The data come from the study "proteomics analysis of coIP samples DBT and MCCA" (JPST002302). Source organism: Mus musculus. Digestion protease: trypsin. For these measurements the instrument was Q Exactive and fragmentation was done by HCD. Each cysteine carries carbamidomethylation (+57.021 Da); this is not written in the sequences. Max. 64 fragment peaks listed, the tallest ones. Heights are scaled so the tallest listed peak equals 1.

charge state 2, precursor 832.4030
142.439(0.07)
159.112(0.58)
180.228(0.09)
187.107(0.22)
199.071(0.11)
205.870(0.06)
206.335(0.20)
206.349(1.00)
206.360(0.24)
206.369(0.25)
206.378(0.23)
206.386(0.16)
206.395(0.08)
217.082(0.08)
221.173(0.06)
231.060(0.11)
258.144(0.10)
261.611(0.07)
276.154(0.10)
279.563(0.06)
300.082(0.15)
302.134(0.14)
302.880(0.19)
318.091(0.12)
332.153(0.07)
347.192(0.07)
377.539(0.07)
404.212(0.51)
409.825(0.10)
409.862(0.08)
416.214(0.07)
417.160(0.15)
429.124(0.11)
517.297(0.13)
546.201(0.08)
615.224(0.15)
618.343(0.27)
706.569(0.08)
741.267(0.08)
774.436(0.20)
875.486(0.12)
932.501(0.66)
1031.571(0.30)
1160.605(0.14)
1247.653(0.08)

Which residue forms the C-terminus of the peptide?
K, that is, lysine.

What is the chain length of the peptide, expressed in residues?
The peptide has 17 residues.

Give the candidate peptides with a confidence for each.
SVDDSEVGTGVTIGAQ(deam)K (prob. 0.99)

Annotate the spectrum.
{"a2": 159.112, "b2": 187.107, "SE-H2O internal": 199.071, "SE internal": 217.082, "DD internal": 231.060, "y2-H2O": 258.144, "y2": 276.154, "DDS-H2O internal": 300.082, "b3": 302.134, "DDS internal": 318.091, "y3": 347.192, "y4": 404.212, "b4": 417.160, "y5": 517.297, "b6-H2O": 615.224, "y6": 618.343, "y8": 774.436, "y9": 875.486, "y10": 932.501, "y11": 1031.571, "y12": 1160.605, "y13": 1247.653}

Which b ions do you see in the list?
b2, b3 and b4.

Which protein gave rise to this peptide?
Titin (Ttn, A2ASS6), residues 3784 to 3800.

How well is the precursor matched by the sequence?
Against the calculated m/z of 832.4047, the error is -2.0 ppm.

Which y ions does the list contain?
y2, y3, y4, y5, y6, y8, y9, y10, y11, y12 and y13.